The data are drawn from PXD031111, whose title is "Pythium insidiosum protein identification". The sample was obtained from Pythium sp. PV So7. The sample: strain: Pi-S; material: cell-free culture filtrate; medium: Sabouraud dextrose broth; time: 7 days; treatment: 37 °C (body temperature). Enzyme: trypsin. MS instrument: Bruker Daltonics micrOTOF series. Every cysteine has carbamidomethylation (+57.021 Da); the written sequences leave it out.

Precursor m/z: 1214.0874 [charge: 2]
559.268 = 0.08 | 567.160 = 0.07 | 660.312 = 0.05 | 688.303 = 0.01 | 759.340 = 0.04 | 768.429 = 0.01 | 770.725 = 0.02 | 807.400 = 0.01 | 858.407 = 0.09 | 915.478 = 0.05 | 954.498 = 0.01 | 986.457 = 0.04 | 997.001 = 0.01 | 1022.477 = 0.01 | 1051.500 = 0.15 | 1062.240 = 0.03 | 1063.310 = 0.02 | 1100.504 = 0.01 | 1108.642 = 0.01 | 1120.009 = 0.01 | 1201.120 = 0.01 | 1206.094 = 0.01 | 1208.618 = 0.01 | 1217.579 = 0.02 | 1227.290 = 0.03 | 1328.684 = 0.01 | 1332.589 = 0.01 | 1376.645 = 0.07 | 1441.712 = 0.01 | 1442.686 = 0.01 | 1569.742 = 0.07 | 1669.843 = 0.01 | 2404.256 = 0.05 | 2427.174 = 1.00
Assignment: LAAECDVVGANIYPFFTPEGEK
Conf.: 90%
Mods: only the fixed ones; Precursor mass error: +5.7 ppm; Explained intensity: 30%; Backbone bonds with an ion: 8 of 21; Order not shown by the fragments: L1-V7, G9-A10, I12-Y13, P14-F15, P18-K22
Ion assignments:
559.268 = 0.08 y5 | 567.160 = 0.07 n/a | 660.312 = 0.05 y6 | 688.303 = 0.01 n/a | 759.340 = 0.04 b7 | 768.429 = 0.01 n/a | 770.725 = 0.02 n/a | 807.400 = 0.01 y7 | 858.407 = 0.09 b8 | 915.478 = 0.05 n/a | 954.498 = 0.01 n/a | 986.457 = 0.04 b10 | 997.001 = 0.01 n/a | 1022.477 = 0.01 n/a | 1051.500 = 0.15 y9 | 1062.240 = 0.03 n/a | 1063.310 = 0.02 n/a | 1100.504 = 0.01 b11 | 1108.642 = 0.01 n/a | 1120.009 = 0.01 n/a | 1201.120 = 0.01 n/a | 1206.094 = 0.01 n/a | 1208.618 = 0.01 n/a | 1217.579 = 0.02 n/a | 1227.290 = 0.03 n/a | 1328.684 = 0.01 n/a | 1332.589 = 0.01 n/a | 1376.645 = 0.07 b13 | 1441.712 = 0.01 y12 | 1442.686 = 0.01 n/a | 1569.742 = 0.07 y14 | 1669.843 = 0.01 n/a | 2404.256 = 0.05 n/a | 2427.174 = 1.00 n/a